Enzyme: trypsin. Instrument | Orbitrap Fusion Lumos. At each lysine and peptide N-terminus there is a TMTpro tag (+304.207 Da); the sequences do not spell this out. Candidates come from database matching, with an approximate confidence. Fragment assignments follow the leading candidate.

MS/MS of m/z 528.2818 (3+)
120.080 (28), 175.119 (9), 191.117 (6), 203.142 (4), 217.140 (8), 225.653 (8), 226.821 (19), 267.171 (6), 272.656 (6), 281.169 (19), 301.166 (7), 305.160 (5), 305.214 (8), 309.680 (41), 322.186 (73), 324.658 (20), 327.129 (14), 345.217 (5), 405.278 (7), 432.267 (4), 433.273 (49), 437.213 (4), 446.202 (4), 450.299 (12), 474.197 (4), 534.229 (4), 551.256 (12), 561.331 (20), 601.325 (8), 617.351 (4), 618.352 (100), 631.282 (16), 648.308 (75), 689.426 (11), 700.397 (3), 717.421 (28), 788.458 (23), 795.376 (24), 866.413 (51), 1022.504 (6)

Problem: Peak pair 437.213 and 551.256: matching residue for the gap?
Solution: With a residue mass of 114.043, asparagine (N) matches the gap of 114.043.

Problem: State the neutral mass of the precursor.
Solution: The value is 1581.824 Da, the product of (m/z − 1.00728) and 3.

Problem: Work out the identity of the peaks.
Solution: y1 (175.119), y2 (322.186), y3 (437.213), y4 (551.256), y5 (648.308), y5^2 (324.658), y6 (795.376), y7 (866.413), y9 (1022.504), b1 (433.273), b2 (561.331), b3 (618.352), b4 (717.421), b5 (788.458), y2-17 (305.160), y4-17 (534.229), y5-17 (631.282), b3-17 (601.325), b4-17 (700.397), a1 (405.278), a4 (689.426), int. PND (327.129), int. FPND (474.197), immonium F (120.080), cleaved tag (305.214)

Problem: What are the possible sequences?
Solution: QQGVAFPNDFR
P(correct): 0.99